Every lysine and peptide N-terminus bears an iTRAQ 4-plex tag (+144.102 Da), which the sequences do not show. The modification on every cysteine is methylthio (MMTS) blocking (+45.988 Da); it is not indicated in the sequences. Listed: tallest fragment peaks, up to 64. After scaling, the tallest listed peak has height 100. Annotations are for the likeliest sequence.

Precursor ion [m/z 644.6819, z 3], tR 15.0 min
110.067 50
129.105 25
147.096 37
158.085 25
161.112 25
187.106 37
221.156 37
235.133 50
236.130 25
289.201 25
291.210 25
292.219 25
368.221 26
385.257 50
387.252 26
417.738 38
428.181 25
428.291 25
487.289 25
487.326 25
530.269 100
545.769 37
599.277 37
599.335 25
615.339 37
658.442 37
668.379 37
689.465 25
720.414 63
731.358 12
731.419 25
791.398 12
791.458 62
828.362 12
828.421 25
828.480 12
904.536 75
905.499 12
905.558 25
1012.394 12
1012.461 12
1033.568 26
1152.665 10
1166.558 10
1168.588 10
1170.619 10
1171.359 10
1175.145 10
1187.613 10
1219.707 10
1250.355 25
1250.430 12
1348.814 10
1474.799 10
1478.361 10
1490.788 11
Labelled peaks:
385.26,y3
387.25,a3
530.27,b4
720.41,y6
791.46,y7
828.42,b7
904.54,y8
1033.57,y9
What it could be:
* AAQDIANAELAPTHPIR (confidence 0.90)
Modified residues: only the fixed ones
Elemental formula: C81[13C]3H138N25[15N]O26
Calculated mass: 1931.0347 Da
Bonds covered: 7 of 16
Order not shown by the fragments: A1-D4, I5-N7, P12-H14, P15-R17

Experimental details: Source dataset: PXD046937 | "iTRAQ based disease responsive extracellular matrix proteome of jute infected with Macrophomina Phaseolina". Sample source (organism): Corchorus olitorius. Sample details: run type: fraction series; material: seedling extracellular matrix; extract: CaCl2-extracted cell wall proteins; itraq mix: uninfected control (114), Macrophomina phaseolina infected 24 h (115), 48 h (116), 96 h (117); fraction: SCX fraction 4. For digestion, trypsin was used. Instrument = TripleTOF 6600.